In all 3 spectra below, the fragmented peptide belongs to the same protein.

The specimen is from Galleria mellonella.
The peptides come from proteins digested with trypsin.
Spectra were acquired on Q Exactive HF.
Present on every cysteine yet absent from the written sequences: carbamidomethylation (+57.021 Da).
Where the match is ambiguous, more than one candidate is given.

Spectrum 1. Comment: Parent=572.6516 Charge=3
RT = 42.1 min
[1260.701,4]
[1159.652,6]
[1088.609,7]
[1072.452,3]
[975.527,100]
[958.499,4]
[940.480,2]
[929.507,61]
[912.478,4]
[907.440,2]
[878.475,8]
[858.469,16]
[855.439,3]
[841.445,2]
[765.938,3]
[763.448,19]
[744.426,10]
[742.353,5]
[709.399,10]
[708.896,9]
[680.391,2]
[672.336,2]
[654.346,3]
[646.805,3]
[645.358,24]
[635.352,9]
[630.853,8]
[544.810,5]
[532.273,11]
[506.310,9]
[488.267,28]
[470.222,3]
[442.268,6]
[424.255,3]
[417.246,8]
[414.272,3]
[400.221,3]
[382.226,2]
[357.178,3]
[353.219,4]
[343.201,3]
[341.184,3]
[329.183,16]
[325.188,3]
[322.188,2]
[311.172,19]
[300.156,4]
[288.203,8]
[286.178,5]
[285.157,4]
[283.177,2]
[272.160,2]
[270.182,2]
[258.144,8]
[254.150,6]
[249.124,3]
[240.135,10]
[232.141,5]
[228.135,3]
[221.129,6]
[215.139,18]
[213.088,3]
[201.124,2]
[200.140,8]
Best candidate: GELGVTAIPDKEAIFR
Certainty: high
Annotation:
201.124 → internal-VT
213.088 → internal-PD
240.135 → internal-KE-H2O
258.144 → internal-KE
270.182 → internal-LGV
272.160 → a3
300.156 → b3
322.188 → y2
329.183 → a4
341.184 → internal-PDK
357.178 → b4
382.226 → y6^2+
442.268 → internal-KEAI
470.222 → internal-PDKE
488.267 → y8^2+
506.310 → y4
544.810 → y9^2+
630.853 → y11^2+
635.352 → y5
654.346 → internal-PDKEAI
680.391 → y12^2+
708.896 → y13^2+
709.399 → y13^2+ isotope
763.448 → y6
878.475 → y7
958.499 → y8-NH3
975.527 → y8
1088.609 → y9
1159.652 → y10
1260.701 → y11
Further peaks fit a co-eluting peptide: TIANVIDEIR, charge 2, m/z 572.32; its peaks: b2 215.139, b3 286.178, y2 288.203, b4 400.221, y3 417.246, y4 532.273, y5 645.358, y6 744.426, y7 858.469, y8 929.507

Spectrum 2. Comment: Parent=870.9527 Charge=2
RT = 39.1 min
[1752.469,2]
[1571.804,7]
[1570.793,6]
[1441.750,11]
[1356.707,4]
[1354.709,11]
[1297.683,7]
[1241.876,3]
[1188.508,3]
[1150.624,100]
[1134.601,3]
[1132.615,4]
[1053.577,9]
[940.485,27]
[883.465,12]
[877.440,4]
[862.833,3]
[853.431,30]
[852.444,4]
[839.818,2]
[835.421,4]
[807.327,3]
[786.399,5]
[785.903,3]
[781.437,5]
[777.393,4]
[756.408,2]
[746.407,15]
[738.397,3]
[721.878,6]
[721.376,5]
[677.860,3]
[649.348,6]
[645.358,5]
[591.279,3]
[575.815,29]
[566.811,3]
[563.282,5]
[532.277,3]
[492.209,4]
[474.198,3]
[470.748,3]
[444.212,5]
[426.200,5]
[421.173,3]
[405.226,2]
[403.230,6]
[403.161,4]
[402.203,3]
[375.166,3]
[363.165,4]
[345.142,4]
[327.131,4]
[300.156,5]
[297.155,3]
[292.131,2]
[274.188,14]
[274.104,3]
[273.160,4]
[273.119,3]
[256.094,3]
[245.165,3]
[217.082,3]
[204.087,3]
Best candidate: AVESGFPLGHTLEEVR
Certainty: high
Annotation:
217.082 → internal-ES
256.094 → internal-ESG-H2O
274.104 → internal-ESG
274.188 → y2
292.131 → internal-SGF
300.156 → b3
403.230 → y3
405.226 → internal-PLGH
421.173 → internal-ESGF
426.200 → b5-H2O
444.212 → b5
470.748 → y8^2+
532.277 → y4
563.282 → a6
566.811 → y10-H2O^2+
575.815 → y10^2+
591.279 → b6
645.358 → y5
649.348 → y11^2+
677.860 → y12^2+
721.376 → y13^2+
721.878 → y13^2+ isotope
746.407 → y6
777.393 → y14-NH3^2+
785.903 → y14^2+
883.465 → y7
940.485 → y8
1053.577 → y9
1132.615 → y10-H2O
1150.624 → y10
1297.683 → y11
1354.709 → y12
1441.750 → y13
1570.793 → y14
1571.804 → y14 isotope

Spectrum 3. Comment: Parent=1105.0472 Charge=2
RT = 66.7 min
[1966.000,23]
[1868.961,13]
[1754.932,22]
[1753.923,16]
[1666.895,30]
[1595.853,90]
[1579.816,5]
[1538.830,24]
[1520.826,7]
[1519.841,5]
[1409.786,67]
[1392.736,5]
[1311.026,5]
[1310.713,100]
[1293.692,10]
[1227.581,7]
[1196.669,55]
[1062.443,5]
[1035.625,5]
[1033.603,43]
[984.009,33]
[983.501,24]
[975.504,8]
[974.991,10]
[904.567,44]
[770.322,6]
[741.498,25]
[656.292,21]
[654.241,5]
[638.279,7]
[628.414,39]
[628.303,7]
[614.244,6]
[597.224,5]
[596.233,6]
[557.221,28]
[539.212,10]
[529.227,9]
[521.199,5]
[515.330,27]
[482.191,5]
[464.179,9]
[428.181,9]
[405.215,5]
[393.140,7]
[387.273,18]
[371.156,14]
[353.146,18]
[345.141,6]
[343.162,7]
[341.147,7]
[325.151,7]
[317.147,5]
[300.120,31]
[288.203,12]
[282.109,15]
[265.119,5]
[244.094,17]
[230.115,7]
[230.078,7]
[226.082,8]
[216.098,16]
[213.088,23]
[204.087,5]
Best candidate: NEPDSAGEVNYEYILQVIR
Certainty: high
Annotation:
213.088 → internal-PD
216.098 → a2
226.082 → b2-H2O
244.094 → b2
282.109 → internal-PDS-H2O
288.203 → y2
300.120 → internal-PDS
325.151 → internal-EVN-H2O
341.147 → b3
343.162 → internal-EVN
345.141 → internal-SAGE
371.156 → internal-PDSA
387.273 → y3
428.181 → internal-PDSAG
515.330 → y4
557.221 → internal-PDSAGE
596.233 → b6-H2O
597.224 → b6-NH3
614.244 → b6
628.414 → y5
654.241 → b7-NH3
741.498 → y6
904.567 → y7
974.991 → y17-NH3^2+
983.501 → y17^2+
984.009 → y17^2+ isotope
1033.603 → y8
1196.669 → y9
1293.692 → y10-NH3
1310.713 → y10
1392.736 → y11-NH3
1409.786 → y11
1520.826 → y12-H2O
1538.830 → y12
1595.853 → y13
1666.895 → y14
1753.923 → y15
1754.932 → y15 isotope
1868.961 → y16
1966.000 → y17

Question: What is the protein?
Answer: Putative hydroxypyruvate isomerase (LOC113520364, A0A6J1WYK7).

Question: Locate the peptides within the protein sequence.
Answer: AVESGFPLGHTLEEVR (47-62), GELGVTAIPDKEAIFR (85-100), NEPDSAGEVNYEYILQVIR (226-244).

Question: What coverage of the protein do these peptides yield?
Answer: Of the 276 residues in the protein, the peptides cover 51, or 18%.